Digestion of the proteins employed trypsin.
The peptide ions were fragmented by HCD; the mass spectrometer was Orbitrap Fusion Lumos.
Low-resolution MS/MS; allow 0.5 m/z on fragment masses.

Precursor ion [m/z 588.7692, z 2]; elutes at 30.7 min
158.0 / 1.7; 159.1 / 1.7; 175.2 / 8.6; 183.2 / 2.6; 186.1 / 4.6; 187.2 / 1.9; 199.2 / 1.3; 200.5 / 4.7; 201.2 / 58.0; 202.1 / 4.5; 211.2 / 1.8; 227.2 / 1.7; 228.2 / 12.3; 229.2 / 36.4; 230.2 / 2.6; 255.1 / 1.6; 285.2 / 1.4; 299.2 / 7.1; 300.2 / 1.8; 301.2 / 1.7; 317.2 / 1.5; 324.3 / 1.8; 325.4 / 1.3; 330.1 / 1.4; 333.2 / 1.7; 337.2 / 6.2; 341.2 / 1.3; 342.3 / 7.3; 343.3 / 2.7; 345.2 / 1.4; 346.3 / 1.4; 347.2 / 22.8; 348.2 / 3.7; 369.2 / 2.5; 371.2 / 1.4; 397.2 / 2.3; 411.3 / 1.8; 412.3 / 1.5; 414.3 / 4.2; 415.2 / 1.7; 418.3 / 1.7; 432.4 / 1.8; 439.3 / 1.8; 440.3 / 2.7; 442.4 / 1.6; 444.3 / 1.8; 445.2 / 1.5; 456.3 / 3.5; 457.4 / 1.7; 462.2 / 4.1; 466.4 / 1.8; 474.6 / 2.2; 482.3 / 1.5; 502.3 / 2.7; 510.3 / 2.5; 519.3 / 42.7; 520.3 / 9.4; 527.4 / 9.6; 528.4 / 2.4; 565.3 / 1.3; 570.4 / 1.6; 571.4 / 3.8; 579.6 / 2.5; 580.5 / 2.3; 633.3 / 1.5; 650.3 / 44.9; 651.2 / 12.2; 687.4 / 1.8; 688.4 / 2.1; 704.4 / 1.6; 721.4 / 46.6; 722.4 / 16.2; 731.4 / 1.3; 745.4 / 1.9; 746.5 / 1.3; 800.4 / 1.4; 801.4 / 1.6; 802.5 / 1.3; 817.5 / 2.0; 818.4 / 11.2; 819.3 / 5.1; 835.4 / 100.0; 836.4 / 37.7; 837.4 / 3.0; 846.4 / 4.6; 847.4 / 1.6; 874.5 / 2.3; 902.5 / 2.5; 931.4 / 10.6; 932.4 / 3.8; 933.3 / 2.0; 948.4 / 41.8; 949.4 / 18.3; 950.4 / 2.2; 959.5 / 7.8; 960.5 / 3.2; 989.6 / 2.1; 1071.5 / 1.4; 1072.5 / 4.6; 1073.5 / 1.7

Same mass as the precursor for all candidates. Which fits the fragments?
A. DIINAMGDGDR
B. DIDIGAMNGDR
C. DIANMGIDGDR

Candidate A.

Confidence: 0.99
Ions assigned: y1+ +R = 175.2; y3+ +GD = 347.2; y4+ +D = 462.2; y5+ +G = 519.3; y6+ +M = 650.3; y7+ +A = 721.4; y8+ +N = 835.4; y9+ +I = 948.4; b2+ +DI = 229.2; b3+ +I = 342.3; b4+ +N = 456.3; b5+ +A = 527.4; y5-NH3+ = 502.3; y8-NH3+ = 818.4; y9-NH3+ = 931.4; b5-NH3+ = 510.3; a2+ = 201.2; y5+ isotope = 520.3; b5+ isotope = 528.4; y6+ isotope = 651.2; y7+ isotope = 722.4; y8-NH3+ isotope = 819.3; y8+ isotope = 836.4; y9-NH3+ isotope = 932.4; y9+ isotope = 949.4